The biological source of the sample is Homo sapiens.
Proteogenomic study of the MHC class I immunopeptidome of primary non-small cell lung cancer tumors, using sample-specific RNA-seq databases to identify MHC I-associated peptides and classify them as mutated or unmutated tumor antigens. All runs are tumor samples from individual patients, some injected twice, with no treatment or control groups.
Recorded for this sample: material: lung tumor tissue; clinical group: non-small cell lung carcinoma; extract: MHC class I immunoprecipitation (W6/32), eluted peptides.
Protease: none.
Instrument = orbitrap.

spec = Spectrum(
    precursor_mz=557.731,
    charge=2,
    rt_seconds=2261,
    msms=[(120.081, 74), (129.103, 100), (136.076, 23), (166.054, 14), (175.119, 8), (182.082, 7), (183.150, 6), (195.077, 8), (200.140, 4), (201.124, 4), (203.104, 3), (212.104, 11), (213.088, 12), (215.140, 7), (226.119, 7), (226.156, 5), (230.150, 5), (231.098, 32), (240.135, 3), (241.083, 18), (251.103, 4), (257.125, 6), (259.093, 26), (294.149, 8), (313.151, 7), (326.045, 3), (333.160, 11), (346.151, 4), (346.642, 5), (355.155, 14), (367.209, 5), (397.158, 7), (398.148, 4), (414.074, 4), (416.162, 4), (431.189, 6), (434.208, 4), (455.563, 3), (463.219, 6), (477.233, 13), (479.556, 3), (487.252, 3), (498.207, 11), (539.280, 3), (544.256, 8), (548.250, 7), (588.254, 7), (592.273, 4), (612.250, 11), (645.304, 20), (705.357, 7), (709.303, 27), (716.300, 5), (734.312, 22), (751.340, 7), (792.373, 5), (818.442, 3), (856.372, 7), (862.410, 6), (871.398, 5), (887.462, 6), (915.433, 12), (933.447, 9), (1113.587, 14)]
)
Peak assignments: {"120.08": "immonium F", "166.05": "y1", "230.15": "y2-CH4SO", "231.10": "a2", "241.08": "b2-H2O", "259.09": "b2", "294.15": "y2", "313.15": "int PNT", "333.16": "y3-CH4SO", "346.15": "y6-H2O^2", "346.64": "y6-NH3^2", "355.16": "y6^2", "397.16": "y3", "416.16": "int PNTC", "434.21": "y4-CH4SO", "498.21": "y4", "544.26": "int PNTCK", "548.25": "y5-CH4SO", "612.25": "y5", "645.30": "y6-CH4SO", "709.30": "y6", "792.37": "y7-CH4SO", "856.37": "y7"}
Candidates:
- EEFPNTCKM(+15.99) (confidence 99%)
Modifications: oxidation on M9
Chemical formula: C46H71N11O17S2
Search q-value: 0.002
From protein: Lon protease homolog 2, peroxisomal (LONP2, Q86WA8)
Position in protein: 131-139
Neutral mass: 1113.447 Da